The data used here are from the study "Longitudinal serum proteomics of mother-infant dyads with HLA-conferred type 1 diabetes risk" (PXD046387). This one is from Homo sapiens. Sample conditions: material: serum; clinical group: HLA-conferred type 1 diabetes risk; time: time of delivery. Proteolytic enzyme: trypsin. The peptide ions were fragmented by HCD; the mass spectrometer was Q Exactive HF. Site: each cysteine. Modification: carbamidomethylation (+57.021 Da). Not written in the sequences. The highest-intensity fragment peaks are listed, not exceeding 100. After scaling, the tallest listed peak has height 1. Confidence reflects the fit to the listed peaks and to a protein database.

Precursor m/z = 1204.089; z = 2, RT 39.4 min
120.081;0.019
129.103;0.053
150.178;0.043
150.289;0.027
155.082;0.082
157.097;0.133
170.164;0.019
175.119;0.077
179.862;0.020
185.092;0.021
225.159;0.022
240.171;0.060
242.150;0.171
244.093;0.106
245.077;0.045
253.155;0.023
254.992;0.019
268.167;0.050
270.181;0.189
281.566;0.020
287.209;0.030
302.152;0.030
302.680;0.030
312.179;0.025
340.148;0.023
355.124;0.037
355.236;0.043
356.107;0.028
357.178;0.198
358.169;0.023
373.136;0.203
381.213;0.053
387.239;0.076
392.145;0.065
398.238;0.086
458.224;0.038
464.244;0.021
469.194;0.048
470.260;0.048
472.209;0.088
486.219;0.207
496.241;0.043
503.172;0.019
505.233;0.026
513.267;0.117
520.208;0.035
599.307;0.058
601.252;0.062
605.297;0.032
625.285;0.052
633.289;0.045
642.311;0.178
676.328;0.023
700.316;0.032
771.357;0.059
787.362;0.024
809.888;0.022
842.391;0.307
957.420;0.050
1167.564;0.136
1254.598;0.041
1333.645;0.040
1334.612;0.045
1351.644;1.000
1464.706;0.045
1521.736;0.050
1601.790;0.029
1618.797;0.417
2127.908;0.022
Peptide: [Carbamyl]-LLQDEFPGIPSPLDAAVECHR, probability 85% / other, probability 15%
Elemental formula: C105H163N29O34S
Calculated monoisotopic mass: 2406.1638 Da
Share of listed intensity explained: 83%
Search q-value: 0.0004
Precursor neutral mass: 2406.163 Da
Annotated peaks:
| m/z | ion |
|---|---|
| 175.119 | y1 |
| 312.179 | y2 |
| 472.209 | y3 |
| 601.252 | y4 |
| 700.316 | y5 |
| 771.357 | y6 |
| 842.391 | y7 |
| 957.420 | y8 |
| 1167.564 | y10 |
| 1254.598 | y11 |
| 1351.644 | y12 |
| 676.328 | y12 2+ |
| 1464.706 | y13 |
| 1521.736 | y14 |
| 1618.797 | y15 |
| 157.097 | b1 |
| 270.181 | b2 |
| 398.238 | b3 |
| 513.267 | b4 |
| 642.311 | b5 |
| 1333.645 | y12-H2O |
| 1334.612 | y12-NH3 |
| 1601.790 | y15-NH3 |
| 381.213 | b3-NH3 |
| 496.241 | b4-NH3 |
| 625.285 | b5-NH3 |
| 129.103 | a1 |
| 155.082 | internal PG |
| 185.092 | internal PS |
| 242.150 | internal LQ |
| 244.093 | internal QD |
| 245.077 | internal DE |
| 268.167 | internal PGI |
| 302.152 | internal FPG |
| 355.124 | internal QDE-H2O |
| 357.178 | internal LQD |
| 373.136 | internal QDE |
| 392.145 | internal DEF |
| 486.219 | internal LQDE |
| 120.081 | imm F |